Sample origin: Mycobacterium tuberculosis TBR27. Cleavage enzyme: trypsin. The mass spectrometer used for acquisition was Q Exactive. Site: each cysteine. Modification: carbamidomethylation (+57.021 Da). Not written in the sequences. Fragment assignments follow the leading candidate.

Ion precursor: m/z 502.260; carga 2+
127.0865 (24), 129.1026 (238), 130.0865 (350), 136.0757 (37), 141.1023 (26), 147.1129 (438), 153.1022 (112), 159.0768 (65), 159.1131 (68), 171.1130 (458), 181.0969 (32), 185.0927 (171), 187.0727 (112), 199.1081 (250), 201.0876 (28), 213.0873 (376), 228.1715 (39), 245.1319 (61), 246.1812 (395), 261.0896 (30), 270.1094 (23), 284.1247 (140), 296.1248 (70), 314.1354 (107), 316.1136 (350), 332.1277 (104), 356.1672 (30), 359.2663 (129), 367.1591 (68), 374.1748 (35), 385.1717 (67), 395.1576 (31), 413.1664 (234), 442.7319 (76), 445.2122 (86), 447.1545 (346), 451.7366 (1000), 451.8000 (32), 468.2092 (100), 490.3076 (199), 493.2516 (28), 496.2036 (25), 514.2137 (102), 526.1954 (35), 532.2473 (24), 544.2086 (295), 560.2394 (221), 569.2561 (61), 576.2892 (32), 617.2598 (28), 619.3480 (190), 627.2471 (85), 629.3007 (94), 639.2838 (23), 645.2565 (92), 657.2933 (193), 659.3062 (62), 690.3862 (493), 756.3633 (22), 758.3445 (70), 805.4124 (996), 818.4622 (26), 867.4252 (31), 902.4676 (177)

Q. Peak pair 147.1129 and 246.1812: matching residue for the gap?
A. The difference is 99.0683, which corresponds to valine (V), residue mass 99.0684.

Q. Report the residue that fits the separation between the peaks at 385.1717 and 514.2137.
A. Delta = 129.0420; match: glutamate (E) (residue mass 129.0426).

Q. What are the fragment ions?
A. y1 (147.1129), y2 (246.1812), y3 (359.2663), y4 (490.3076), y5 (619.3480), y6 (690.3862), y7 (805.4124), y8 (902.4676), y8²⁺ (451.7366), b2 (199.1081), b3 (314.1354), b4 (385.1717), b5 (514.2137), b6 (645.2565), b7 (758.3445), y1-H2O (129.1026), y1-NH3 (130.0865), y2-H2O (228.1715), y8-H2O²⁺ (442.7319), b2-H2O (181.0969), b3-H2O (296.1248), b4-H2O (367.1591), b5-H2O (496.2036), b6-H2O (627.2471), a2 (171.1130), a6 (617.2598), precursor-H2O²⁺ (493.2516), DA-CO internal (159.0768), PD-CO internal (185.0927), DA internal (187.0727), AE internal (201.0876), PD internal (213.0873), MI internal (245.1319), EM internal (261.0896), PDA internal (284.1247), DAE internal (316.1136), AEM internal (332.1277), EMI-H2O internal (356.1672), EMI internal (374.1748), PDAE internal (413.1664), AEMI internal (445.2122), DAEM internal (447.1545), PDAEM internal (544.2086), PDAEMI internal (657.2933)

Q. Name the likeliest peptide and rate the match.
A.
  TPDAEMIVK, probability 99%